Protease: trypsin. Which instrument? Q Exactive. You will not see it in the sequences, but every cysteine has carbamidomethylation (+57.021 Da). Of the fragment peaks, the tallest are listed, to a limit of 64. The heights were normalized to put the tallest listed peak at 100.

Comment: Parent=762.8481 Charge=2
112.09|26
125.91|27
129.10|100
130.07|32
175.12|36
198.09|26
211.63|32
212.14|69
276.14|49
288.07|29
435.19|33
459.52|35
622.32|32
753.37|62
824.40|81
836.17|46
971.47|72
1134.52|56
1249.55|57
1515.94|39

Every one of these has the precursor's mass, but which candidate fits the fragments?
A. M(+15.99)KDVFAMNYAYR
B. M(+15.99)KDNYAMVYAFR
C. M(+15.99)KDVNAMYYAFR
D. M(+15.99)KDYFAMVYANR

D, which is M(+15.99)KDYFAMVYANR.

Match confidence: secure
Peak assignments:
824.40: y(7)
971.47: y(8)
212.14: b(2)-CH4SO
753.37: y(6)
1249.55: y(10)
1134.52: y(9)
276.14: b(2)
175.12: y(1)
622.32: y(5)